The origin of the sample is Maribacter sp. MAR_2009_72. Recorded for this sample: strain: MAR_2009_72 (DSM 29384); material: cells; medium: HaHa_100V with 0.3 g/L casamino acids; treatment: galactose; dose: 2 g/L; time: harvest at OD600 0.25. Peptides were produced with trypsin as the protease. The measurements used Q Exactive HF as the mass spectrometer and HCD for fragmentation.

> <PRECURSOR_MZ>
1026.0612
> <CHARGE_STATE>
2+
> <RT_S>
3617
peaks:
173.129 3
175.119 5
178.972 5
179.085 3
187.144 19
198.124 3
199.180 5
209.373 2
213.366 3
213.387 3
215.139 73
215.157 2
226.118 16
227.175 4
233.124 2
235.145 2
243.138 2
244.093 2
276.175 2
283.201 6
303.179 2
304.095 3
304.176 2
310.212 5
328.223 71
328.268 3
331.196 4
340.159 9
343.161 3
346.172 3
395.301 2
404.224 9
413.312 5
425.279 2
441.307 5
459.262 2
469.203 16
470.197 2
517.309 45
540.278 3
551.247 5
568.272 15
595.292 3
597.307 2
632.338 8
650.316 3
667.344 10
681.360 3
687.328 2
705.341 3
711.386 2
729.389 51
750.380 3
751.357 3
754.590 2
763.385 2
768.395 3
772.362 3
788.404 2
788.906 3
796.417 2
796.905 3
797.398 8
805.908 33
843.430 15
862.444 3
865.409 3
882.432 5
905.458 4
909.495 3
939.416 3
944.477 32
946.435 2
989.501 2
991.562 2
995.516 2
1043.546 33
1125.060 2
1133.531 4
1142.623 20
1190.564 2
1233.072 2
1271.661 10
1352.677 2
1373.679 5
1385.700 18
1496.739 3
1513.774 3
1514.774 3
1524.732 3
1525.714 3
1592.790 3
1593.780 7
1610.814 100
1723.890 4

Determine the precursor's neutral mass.
A neutral mass of 2050.108 Da follows from (m/z − 1.00728) × 2.

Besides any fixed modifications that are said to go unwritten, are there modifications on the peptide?
Yes. The peptide carries the following: deamidation on N14.

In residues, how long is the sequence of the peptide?
The peptide has 18 residues.

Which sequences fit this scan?
TLLLPQNEVVTNPN(deam)LTQR
Chance of being right: 0.99
Alternatives: none found

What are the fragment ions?
- 175.119: y1
- 187.144: a2
- 198.124: int. PQ-CO
- 199.180: int. LL-CO
- 215.139: b2
- 226.118: int. PQ
- 227.175: int. LL
- 244.093: int. NE
- 303.179: y2
- 310.212: b3-H2O
- 328.223: b3
- 340.159: int. PQN
- 343.161: int. NEV
- 404.224: y3
- 413.312: a4
- 441.307: b4
- 469.203: int. PQNE
- 517.309: y4
- 568.272: int. PQNEV
- 632.338: y5
- 667.344: int. PQNEVV
- 711.386: y6-H2O
- 729.389: y6
- 796.905: y14-H2O++
- 797.398: y14-NH3++
- 805.908: y14++
- 843.430: y7
- 862.444: y15++
- 909.495: b8
- 944.477: y8
- 1043.546: y9
- 1142.623: y10
- 1271.661: y11
- 1385.700: y12
- 1496.739: y13-NH3
- 1513.774: y13
- 1514.774: y13 13C
- 1592.790: y14-H2O
- 1593.780: y14-NH3
- 1610.814: y14
- 1723.890: y15

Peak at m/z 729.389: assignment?
The peak at m/z 729.389 is y6: the last 6 residues (PNLTQR), charge 1+.